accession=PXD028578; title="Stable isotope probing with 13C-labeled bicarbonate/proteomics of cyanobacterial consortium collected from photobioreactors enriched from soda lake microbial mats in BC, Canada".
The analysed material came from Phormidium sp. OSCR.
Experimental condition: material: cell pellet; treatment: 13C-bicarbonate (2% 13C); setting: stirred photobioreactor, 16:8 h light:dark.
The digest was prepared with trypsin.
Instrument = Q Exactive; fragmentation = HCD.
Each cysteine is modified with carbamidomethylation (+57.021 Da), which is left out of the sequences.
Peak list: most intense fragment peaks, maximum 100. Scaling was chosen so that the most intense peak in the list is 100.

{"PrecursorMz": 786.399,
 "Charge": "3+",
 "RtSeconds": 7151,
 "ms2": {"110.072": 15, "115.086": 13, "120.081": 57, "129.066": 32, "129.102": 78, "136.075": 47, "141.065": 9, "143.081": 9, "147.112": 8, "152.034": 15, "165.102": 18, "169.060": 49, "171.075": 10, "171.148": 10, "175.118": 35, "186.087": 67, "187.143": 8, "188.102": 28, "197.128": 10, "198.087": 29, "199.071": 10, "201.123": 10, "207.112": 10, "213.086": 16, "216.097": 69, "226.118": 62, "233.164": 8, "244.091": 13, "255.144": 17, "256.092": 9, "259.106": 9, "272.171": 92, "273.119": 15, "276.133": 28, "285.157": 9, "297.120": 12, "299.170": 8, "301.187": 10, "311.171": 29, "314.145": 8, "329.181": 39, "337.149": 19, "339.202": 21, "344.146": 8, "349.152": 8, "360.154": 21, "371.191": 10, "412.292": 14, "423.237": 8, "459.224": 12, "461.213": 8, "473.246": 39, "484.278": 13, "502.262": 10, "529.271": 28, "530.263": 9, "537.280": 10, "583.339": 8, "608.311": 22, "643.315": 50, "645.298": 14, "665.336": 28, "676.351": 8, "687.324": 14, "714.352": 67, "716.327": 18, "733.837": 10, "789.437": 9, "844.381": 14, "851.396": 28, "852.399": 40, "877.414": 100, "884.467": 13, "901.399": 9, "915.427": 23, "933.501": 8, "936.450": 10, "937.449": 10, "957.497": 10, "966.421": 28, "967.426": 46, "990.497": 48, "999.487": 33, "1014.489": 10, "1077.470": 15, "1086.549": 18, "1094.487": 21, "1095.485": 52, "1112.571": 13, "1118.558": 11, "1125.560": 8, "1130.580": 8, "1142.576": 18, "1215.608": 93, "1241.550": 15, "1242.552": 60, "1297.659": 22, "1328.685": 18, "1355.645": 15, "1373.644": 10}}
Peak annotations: 175.118 [y1 +R], 272.171 [y2 +P], 529.271 [y5 +GAE], 643.315 [y6 +N], 714.352 [y7 +A], 877.414 [y8 +Y], 990.497 [y9 +I], 1118.558 [y10 +Q], 1215.608 [y11 +P], 608.311 [y11++], 1328.685 [y12 +L], 1086.549 [y20++], 186.087 [b2 +GQ], 273.119 [b3 +S], 360.154 [b4 +S], 901.399 [b9], 1142.576 [b11 +KL], 255.144 [y2-NH3], 933.501 [y17-NH3++], 169.060 [b2-NH3], 256.092 [b3-NH3], 1125.560 [b11-NH3], 299.170 [int QGL], 314.145 [int QQG], 339.202 [int LPQ], 349.152 [int YAN], 412.292 [int GLKL], 502.262 [int PQIY], 136.075 [imm. Y]
Putative IDs:
* GQSSDQQGLKLPQIYANGAEPR 99%
Modifications: none; Chemical formula: C100H161N31O35; Measured neutral mass: 2356.175 Da; Residues whose order the peaks leave open: G1-Q2, D5-L9, G18-E20